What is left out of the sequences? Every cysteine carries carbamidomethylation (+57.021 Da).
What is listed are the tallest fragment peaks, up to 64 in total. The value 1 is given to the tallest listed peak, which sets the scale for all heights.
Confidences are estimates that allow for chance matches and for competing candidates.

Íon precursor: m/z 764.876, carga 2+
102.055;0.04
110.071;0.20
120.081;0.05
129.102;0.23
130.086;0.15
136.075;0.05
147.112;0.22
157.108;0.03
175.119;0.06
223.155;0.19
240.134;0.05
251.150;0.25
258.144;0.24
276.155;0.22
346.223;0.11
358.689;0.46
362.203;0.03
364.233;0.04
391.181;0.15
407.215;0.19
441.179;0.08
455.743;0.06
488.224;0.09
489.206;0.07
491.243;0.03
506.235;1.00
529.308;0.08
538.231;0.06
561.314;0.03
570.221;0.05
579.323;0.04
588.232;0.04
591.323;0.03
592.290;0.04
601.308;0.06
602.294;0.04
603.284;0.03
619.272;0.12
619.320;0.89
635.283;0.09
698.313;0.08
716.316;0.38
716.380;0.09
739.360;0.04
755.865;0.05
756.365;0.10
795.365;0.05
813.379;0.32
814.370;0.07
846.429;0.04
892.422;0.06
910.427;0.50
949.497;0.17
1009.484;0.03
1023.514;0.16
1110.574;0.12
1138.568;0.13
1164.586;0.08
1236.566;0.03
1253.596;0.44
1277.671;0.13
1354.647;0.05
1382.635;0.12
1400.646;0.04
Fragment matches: {"y1 +K": 147.112, "y2 +E": 276.155, "y3 +D": 391.181, "y5 +PM": 619.272, "y7 +PP": 813.379, "y8 +P": 910.427, "y9 +I": 1023.514, "b4": 506.235, "b5 +I": 619.320, "b6^2 +P": 358.689, "b7^2 +P": 407.215, "b8^2 +P": 455.743, "b10 +PM": 1138.568, "b11 +D": 1253.596, "b12 +E": 1382.635, "y1-H2O": 129.102, "y1-NH3": 130.086, "y2-H2O": 258.144, "y6-H2O": 698.313, "y7-H2O": 795.365, "y8-H2O": 892.422, "b4-H2O": 488.224, "b4-NH3": 489.206, "b5-H2O": 601.308, "b5-NH3": 602.294, "b11-NH3": 1236.566, "a5": 591.323, "a10": 1110.574, "a12": 1354.647, "prec-H2O^2": 755.865, "prec-NH3^2": 756.365, "PPMD internal": 441.179, "PPPMD internal": 538.231, "PPMDE internal": 570.221, "PPPPMD internal": 635.283, "E immonium": 102.055, "F immonium": 120.081}
Candidates: {"RSFDIPPPPMDEK": "99%"}
Mods: none | Elemental formula: C68H105N17O21S | Calculated mass: 1527.7392 Da | Intensity explained: 74% | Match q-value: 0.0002 | Protein match: Phosphoglycerate mutase 2 (PGAM2, P15259) | Position in protein: 117-129 | Species: Homo sapiens | Precursor neutral mass: 1527.737 Da | Order not fixed by the main ion series: R1-D4, P9-M10

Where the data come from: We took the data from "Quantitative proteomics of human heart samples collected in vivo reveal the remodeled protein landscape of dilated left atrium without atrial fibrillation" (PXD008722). Organism: Homo sapiens. Recorded for this sample: material: right atrium biopsy; clinical group: mitral valve regurgitation; fraction: 3. The proteins had been digested by trypsin. Instrument used: Q Exactive. Fragmentation used: HCD.